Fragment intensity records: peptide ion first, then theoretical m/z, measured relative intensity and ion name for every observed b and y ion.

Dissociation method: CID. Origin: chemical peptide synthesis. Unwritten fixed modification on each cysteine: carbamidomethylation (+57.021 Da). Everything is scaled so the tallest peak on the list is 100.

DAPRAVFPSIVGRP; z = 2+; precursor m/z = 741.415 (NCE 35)
272.172 <1>[y2] 284.124 <1>[b3] 329.193 <1>[y3]
363.219 <1>[y7^2] 379.203 <1>[b7^2] 427.730 <1>[b8^2]
428.262 <1>[y4] 436.753 <1>[y8^2] 440.225 <1>[b4]
471.246 <1>[b9^2] 486.287 <1>[y9^2] 511.262 <1>[b5]
527.788 <1>[b10^2] 541.346 <1>[y5] 577.322 <1>[b11^2]
599.856 <1>[y11^2] 610.331 <1>[b6] 628.378 <1>[y6]
648.383 <5>[y12^2] 683.883 <100>[b13^2] 683.901 <100>[y13^2]
725.430 <3>[y7] 757.399 <1>[b7] 854.452 <1>[b8]
872.499 <2>[y8] 941.484 <1>[b9] 971.567 <1>[y9]
1042.604 <3>[y10] 1054.568 <1>[b10] 1153.636 <1>[b11]
1198.705 <1>[y11] 1210.658 <1>[b12] 1366.759 <1>[b13]
1366.795 <1>[y13]

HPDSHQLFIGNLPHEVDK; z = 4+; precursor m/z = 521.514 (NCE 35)
147.113 <1>[y1] 181.108 <1>[y3^2] 192.084 <1>[b5^3]
219.093 <1>[b4^2] 235.119 <7>[b2] 242.126 <1>[y6^3]
262.140 <5>[y2] 279.820 <1>[y7^3] 287.622 <3>[b5^2]
314.158 <1>[y5^2] 350.146 <9>[b3] 351.651 <61>[b6^2]
361.208 <3>[y3] 362.685 <21>[y6^2] 374.536 <1>[y10^3]
378.189 <1>[b10^3] 408.193 <43>[b7^2] 416.204 <1>[b11^3]
419.227 <4>[y7^2] 423.559 <3>[y11^3] 437.178 <2>[b4]
461.254 <1>[y12^3] 476.248 <1>[y8^2] 481.728 <24>[b8^2]
486.249 <1>[b13^3] 490.251 <5>[y4] 503.940 <6>[y13^3]
504.759 <35>[y9^2] 531.936 <1>[b14^3] 538.270 <11>[b9^2]
549.626 <1>[y14^3] 561.301 <32>[y10^2] 566.780 <8>[b10^2]
574.237 <16>[b5] 574.950 <12>[b15^3] 578.637 <39>[y15^3]
607.973 <3>[b16^3] 616.979 <7>[y16^3] 623.802 <31>[b11^2]
627.310 <5>[y5] 634.835 <31>[y11^2] 646.315 <28>[b17^3]
649.330 <100>[y17^3] 680.344 <11>[b12^2] 691.377 <30>[y12^2]
702.295 <5>[b6] 724.362 <39>[y6] 728.870 <1>[b13^2]
755.407 <6>[y13^2] 797.400 <1>[b14^2] 815.379 <2>[b7]
837.446 <2>[y7] 861.921 <1>[b15^2] 867.452 <1>[y15^2]
911.455 <1>[b16^2] 924.966 <1>[y16^2] 951.489 <1>[y8]
962.448 <1>[b8] 1008.511 <10>[y9] 1075.532 <1>[b9]
1121.595 <2>[y10] 1132.553 <1>[b10] 1246.596 <1>[b11]
1268.663 <1>[y11] 1381.747 <1>[y12]

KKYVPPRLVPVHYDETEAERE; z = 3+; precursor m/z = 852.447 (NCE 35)
257.197 <2>[b2] 304.162 <2>[y2] 317.146 <1>[y5^2]
357.221 <1>[b6^2] 420.261 <2>[b3] 433.204 <1>[y3]
435.271 <1>[b7^2] 504.241 <5>[y4] 519.329 <7>[b4]
541.348 <3>[b9^2] 571.236 <1>[y9^2] 589.874 <1>[b10^2]
616.382 <1>[b5] 633.284 <2>[y5] 639.765 <15>[y10^2]
707.938 <17>[b12^2] 713.434 <1>[b6] 734.332 <6>[y6]
737.826 <9>[y12^2] 787.360 <2>[y13^2] 789.469 <10>[b13^2]
843.902 <3>[y14^2] 846.983 <1>[b14^2] 863.374 <11>[y7]
869.536 <1>[b7] 921.953 <2>[y15^2] 962.028 <2>[b16^2]
970.479 <3>[y16^2] 978.401 <12>[y8] 982.620 <1>[b8]
1019.005 <96>[y17^2] 1026.549 <6>[b17^2] 1062.068 <1>[b18^2]
1068.540 <28>[y18^2] 1081.688 <6>[b9] 1126.589 <5>[b19^2]
1141.464 <23>[y9] 1150.071 <100>[y19^2] 1178.741 <1>[b10]
1204.640 <1>[b20^2] 1214.119 <24>[y20^2] 1277.809 <6>[b11]
1278.523 <6>[y10] 1377.592 <1>[y11] 1414.868 <1>[b12]
1474.645 <2>[y12] 1573.713 <1>[y13] 1686.797 <1>[y14]

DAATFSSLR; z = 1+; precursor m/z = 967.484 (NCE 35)
288.203 <1>[y2] 359.156 <1>[b4] 375.235 <1>[y3]
462.267 <2>[y4] 506.225 <1>[b5] 593.257 <1>[b6]
609.336 <2>[y5] 680.289 <1>[b7] 710.383 <1>[y6]
781.420 <2>[y7] 793.373 <1>[b8] 852.457 <100>[y8]

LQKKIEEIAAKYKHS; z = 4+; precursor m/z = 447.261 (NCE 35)
186.106 <1>[y3^2] 204.479 <1>[b5^3] 221.459 <1>[y5^3]
242.150 <9>[b2] 243.109 <12>[y2] 245.138 <1>[y6^3]
247.494 <2>[b6^3] 249.674 <1>[b4^2] 267.637 <5>[y4^2]
268.817 <1>[y7^3] 290.508 <1>[b7^3] 306.216 <3>[b5^2]
306.512 <3>[y8^3] 328.203 <1>[b8^3] 331.685 <1>[y5^2]
349.526 <1>[y9^3] 367.203 <2>[y6^2] 370.245 <2>[b3]
370.737 <2>[b6^2] 371.204 <3>[y3] 375.561 <1>[b10^3]
392.540 <1>[y10^3] 402.722 <2>[y7^2] 418.259 <1>[b11^3]
430.235 <4>[y11^3] 459.264 <5>[y8^2] 472.613 <3>[b12^3]
472.933 <3>[y12^3] 491.800 <3>[b8^2] 498.340 <4>[b4]
515.631 <100>[y13^3] 523.785 <12>[y9^2] 527.319 <7>[b9^2]
534.267 <8>[y4] 562.837 <9>[b10^2] 588.306 <6>[y10^2]
611.424 <2>[b5] 626.885 <3>[b11^2] 644.848 <4>[y11^2]
662.362 <2>[y5] 708.417 <8>[b12^2] 708.896 <8>[y12^2]
733.399 <2>[y6] 740.466 <1>[b6] 772.464 <8>[b13^2]
772.943 <8>[y13^2] 804.436 <2>[y7] 869.509 <1>[b7]
917.520 <1>[y8] 982.593 <1>[b8] 1046.563 <1>[y9]
1053.630 <1>[b9] 1124.667 <1>[b10] 1175.605 <1>[y10]
1252.762 <1>[b11] 1288.690 <1>[y11] 1415.826 <1>[b12]

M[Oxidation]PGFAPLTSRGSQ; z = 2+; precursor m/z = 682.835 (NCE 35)
234.108 <1>[y2] 245.095 <4>[b2] 291.130 <1>[y3]
302.117 <4>[b3] 318.159 <1>[y6^2] 374.701 <1>[y7^2]
423.227 <10>[y8^2] 447.231 <2>[y4] 449.185 <10>[b4]
458.746 <3>[y9^2] 520.222 <32>[b5] 532.280 <1>[y10^2]
534.263 <6>[y5] 537.774 <2>[b10^2] 560.791 <2>[y11^2]
566.284 <1>[b11^2] 609.317 <10>[y12^2] 609.800 <10>[b12^2]
617.275 <1>[b6] 635.311 <9>[y6] 730.359 <2>[b7]
748.395 <2>[y7] 831.407 <2>[b8] 845.448 <100>[y8]
916.485 <37>[y9] 918.439 <1>[b9] 1063.553 <8>[y10]
1074.540 <1>[b10] 1120.575 <12>[y11] 1131.562 <1>[b11]
1217.627 <3>[y12] 1218.594 <3>[b12]

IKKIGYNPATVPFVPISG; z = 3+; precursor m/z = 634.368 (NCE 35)
242.186 <1>[b2] 276.155 <1>[y3] 370.281 <1>[b3]
373.208 <15>[y4] 409.250 <1>[b7^2] 457.777 <1>[b8^2]
472.277 <1>[y5] 483.365 <1>[b4] 493.295 <1>[b9^2]
540.387 <1>[b5] 543.819 <1>[b10^2] 593.353 <4>[b11^2]
619.345 <1>[y6] 703.450 <1>[b6] 715.414 <2>[b13^2]
716.398 <3>[y7] 764.948 <100>[b14^2] 813.474 <2>[b15^2]
815.466 <1>[y8] 817.493 <1>[b7] 830.459 <1>[y16^2]
870.016 <52>[b16^2] 894.506 <1>[y17^2] 913.532 <1>[b17^2]
914.546 <1>[b8] 916.514 <1>[y9] 985.583 <1>[b9]
987.551 <1>[y10] 1084.604 <1>[y11] 1086.631 <1>[b10]
1185.699 <1>[b11]

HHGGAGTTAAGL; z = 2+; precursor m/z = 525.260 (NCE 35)
189.123 <6>[y2] 259.117 <1>[b6^2] 260.160 <8>[y3]
275.125 <6>[b2] 309.641 <1>[b7^2] 331.198 <3>[y4]
332.147 <1>[b3] 360.165 <3>[b8^2] 389.168 <2>[b4]
395.683 <37>[b9^2] 431.202 <100>[b10^2] 432.245 <10>[y5]
459.712 <91>[b11^2] 460.205 <34>[b5] 533.293 <4>[y6]
590.314 <1>[y7] 618.274 <7>[b7] 661.352 <5>[y8]
718.373 <2>[y9] 719.322 <7>[b8] 775.394 <5>[y10]
790.359 <25>[b9] 861.396 <18>[b10] 918.418 <6>[b11]

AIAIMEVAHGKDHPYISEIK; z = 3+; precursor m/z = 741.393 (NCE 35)
238.639 <1>[y4^2] 256.166 <6>[b3] 260.197 <12>[y2]
295.181 <1>[y5^2] 369.250 <4>[b4] 389.239 <2>[y3]
425.239 <4>[y7^2] 476.271 <4>[y4] 493.769 <12>[y8^2]
497.263 <2>[b10^2] 500.290 <3>[b5] 551.282 <3>[y9^2]
561.310 <2>[b11^2] 589.356 <4>[y5] 615.330 <6>[y10^2]
618.824 <8>[b12^2] 629.333 <4>[b6] 643.841 <13>[y11^2]
687.353 <21>[b13^2] 712.370 <15>[y12^2] 728.401 <7>[b7]
735.880 <1>[b14^2] 747.889 <2>[y13^2] 752.419 <4>[y6]
797.423 <14>[y14^2] 799.438 <4>[b8] 817.411 <2>[b15^2]
849.472 <23>[y7] 861.944 <25>[y15^2] 873.953 <4>[b16^2]
917.469 <10>[b17^2] 927.464 <74>[y16^2] 936.497 <7>[b9]
981.991 <100>[b18^2] 984.006 <26>[y17^2] 986.531 <7>[y8]
993.519 <3>[b10] 1038.533 <24>[b19^2] 1076.067 <1>[y19^2]
1101.557 <3>[y9] 1121.614 <3>[b11] 1229.652 <1>[y10]
1236.641 <6>[b12] 1286.674 <1>[y11] 1373.699 <1>[b13]
1423.733 <1>[y12] 1494.770 <1>[y13]

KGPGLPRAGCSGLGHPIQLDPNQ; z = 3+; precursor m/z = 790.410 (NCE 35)
227.145 <1>[b5^2] 261.119 <1>[y2] 283.176 <1>[b3]
340.198 <2>[b4] 353.722 <1>[b7^2] 358.172 <20>[y3]
389.240 <1>[b8^2] 453.282 <1>[b5] 473.199 <5>[y4]
497.766 <1>[b10^2] 531.272 <1>[y9^2] 541.282 <1>[b11^2]
550.335 <1>[b6] 569.793 <1>[b12^2] 586.283 <1>[y5]
616.325 <1>[y11^2] 626.335 <3>[b13^2] 654.846 <2>[b14^2]
688.352 <1>[y13^2] 706.436 <1>[b7] 714.342 <8>[y6]
723.375 <27>[b15^2] 768.367 <2>[y14^2] 771.902 <3>[b16^2]
777.473 <1>[b8] 827.426 <1>[y7] 828.444 <12>[b17^2]
832.396 <1>[y16^2] 834.494 <1>[b9] 892.473 <16>[b18^2]
910.447 <1>[y17^2] 924.479 <11>[y8] 949.015 <31>[b19^2]
958.973 <4>[y18^2] 994.525 <1>[b10] 1006.528 <100>[b20^2]
1015.515 <1>[y19^2] 1044.026 <1>[y20^2] 1055.055 <2>[b21^2]
1061.537 <3>[y9] 1081.557 <1>[b11] 1092.553 <5>[y21^2]
1112.076 <33>[b22^2] 1118.559 <2>[y10] 1121.063 <19>[y22^2]
1138.579 <1>[b12] 1231.643 <1>[y11] 1251.663 <1>[b13]
1288.664 <1>[y12] 1308.684 <1>[b14] 1375.696 <1>[y13]
1445.743 <1>[b15] 1535.727 <1>[y14] 1592.749 <1>[y15]
1655.880 <1>[b17] 1663.786 <1>[y16]